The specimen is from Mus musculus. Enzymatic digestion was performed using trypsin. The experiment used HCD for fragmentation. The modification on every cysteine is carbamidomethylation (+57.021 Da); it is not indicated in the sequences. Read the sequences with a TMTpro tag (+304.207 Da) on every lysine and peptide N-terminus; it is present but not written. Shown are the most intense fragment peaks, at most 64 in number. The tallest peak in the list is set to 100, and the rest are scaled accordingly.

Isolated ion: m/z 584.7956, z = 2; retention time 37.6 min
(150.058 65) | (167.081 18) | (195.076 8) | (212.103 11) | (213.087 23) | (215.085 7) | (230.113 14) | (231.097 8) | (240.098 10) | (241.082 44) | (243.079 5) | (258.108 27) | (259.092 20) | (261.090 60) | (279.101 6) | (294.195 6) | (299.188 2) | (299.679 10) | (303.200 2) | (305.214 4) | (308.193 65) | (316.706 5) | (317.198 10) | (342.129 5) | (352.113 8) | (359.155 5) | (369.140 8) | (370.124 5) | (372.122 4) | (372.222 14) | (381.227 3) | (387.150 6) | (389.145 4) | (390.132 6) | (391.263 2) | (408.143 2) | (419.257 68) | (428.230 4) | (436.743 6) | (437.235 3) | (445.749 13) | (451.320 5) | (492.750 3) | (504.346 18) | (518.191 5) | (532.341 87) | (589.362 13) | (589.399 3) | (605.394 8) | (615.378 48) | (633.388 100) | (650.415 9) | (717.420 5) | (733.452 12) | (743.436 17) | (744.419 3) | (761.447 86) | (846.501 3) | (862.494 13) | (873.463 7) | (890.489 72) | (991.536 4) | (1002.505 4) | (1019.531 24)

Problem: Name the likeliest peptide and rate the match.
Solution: NLTQEEM [0.99]

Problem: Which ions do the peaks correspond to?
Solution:
150.058 y1
212.103 internal TQ-H2O
230.113 internal TQ
231.097 internal EE-CO
240.098 internal QE-H2O
241.082 internal EE-H2O
258.108 internal QE
259.092 internal EE
261.090 y2-H2O
279.101 y2
305.214 tag ion
359.155 internal TQE
369.140 internal QEE-H2O
387.150 internal QEE
390.132 y3-H2O
391.263 a1
408.143 y3
419.257 b1
504.346 a2
518.191 y4-H2O
532.341 b2
605.394 a3
615.378 b3-H2O
633.388 b3
733.452 a4
743.436 b4-H2O
744.419 b4-NH3
761.447 b4
862.494 a5
873.463 b5-NH3
890.489 b5
991.536 a6
1002.505 b6-NH3
1019.531 b6

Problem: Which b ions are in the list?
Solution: b1, b2, b3, b4, b5 and b6.

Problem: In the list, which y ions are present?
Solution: y1, y2 and y3.

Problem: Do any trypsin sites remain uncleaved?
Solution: Count: 0.

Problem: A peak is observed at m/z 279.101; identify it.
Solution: Assignment for m/z 279.101: y2, i.e. the last 2 residues (EM), charge 1+.